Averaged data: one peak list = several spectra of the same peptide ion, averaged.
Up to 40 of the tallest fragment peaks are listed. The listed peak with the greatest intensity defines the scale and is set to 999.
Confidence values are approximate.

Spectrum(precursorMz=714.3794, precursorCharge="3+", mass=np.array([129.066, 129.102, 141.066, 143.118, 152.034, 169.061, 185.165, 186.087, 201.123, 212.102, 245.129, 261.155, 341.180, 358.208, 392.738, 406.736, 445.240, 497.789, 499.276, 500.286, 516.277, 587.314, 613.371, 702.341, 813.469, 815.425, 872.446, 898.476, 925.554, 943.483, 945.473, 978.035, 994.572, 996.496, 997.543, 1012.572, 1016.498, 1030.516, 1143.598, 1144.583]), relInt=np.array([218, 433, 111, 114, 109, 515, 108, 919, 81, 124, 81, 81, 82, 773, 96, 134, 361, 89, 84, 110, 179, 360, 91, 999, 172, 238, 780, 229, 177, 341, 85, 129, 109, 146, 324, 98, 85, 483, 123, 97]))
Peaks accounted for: 261.155 y2+, 358.208 y3+, 445.240 y4+, 516.277 y5+, 587.314 y6+, 702.341 y7+, 815.425 y8+, 872.446 y9+, 943.483 y10+, 1030.516 y11+, 1143.598 y12+, 978.035 y20++, 129.102 y1-H2O+, 341.180 y3-NH3+, 169.061 b2-H2O+, 129.066 internal-AG, 201.123 internal-LS, 212.102 internal-PN, 245.129 internal-PF, 500.286 internal-PFVGV, 613.371 internal-PFVGVL, 1144.583 y12+ 13C
Candidates, best first:
- GQ[Deamidated]PSKPFVGVLSAGIN[Deamidated]AASPNK (0.99)
Share of listed intensity explained: 68%; Source protein: Maltose/maltodextrin-binding periplasmic protein (malE, P0AEX9); Protein's organism: Escherichia coli; Residues the ladder does not order: G1-Q2, P3-V10, N21-K22

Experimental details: Source species: Escherichia coli. Fragmentation method: HCD.